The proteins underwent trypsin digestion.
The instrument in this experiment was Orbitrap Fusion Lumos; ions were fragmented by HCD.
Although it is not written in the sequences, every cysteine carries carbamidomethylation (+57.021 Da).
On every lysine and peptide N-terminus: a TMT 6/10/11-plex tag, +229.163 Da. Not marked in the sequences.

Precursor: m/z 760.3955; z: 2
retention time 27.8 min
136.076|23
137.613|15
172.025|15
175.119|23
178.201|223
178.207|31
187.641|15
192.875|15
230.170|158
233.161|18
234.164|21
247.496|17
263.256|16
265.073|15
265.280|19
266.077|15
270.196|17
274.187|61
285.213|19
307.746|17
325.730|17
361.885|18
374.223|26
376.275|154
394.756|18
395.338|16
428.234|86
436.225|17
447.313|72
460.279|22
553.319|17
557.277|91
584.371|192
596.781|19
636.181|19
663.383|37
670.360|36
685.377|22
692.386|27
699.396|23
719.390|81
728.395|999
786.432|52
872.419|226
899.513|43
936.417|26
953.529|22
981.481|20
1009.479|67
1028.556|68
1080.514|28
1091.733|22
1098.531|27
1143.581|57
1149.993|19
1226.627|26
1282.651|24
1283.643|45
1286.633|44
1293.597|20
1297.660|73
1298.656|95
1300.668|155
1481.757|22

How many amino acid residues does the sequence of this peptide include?
Residues: 9.

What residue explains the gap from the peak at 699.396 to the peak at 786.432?
Gap 87.036: serine (S), residue mass 87.032.

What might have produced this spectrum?
M(ox)DEISDHAK
Certainty: 0.99

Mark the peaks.
| m/z | ion |
|---|---|
| 230.170 | cleaved tag |
| 376.275 | y1 |
| 428.234 | b2-CH4SO |
| 447.313 | y2 |
| 557.277 | b3-CH4SO |
| 584.371 | y3 |
| 670.360 | b4-CH4SO |
| 699.396 | y4 |
| 728.395 | prec-CH4SO(2+) |
| 786.432 | y5 |
| 872.419 | b6-CH4SO |
| 899.513 | y6 |
| 936.417 | b6 |
| 1009.479 | b7-CH4SO |
| 1028.556 | y7 |
| 1080.514 | b8-CH4SO |
| 1143.581 | y8 |

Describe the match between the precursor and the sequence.
The calculated m/z equals 760.3950; accordingly, the error equals +0.7 ppm.

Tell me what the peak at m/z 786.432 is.
The ion at m/z 786.432 is y5, corresponding to the last 5 residues (SDHAK), charge 1+.

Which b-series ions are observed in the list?
b6.

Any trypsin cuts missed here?
Missed cleavages: none.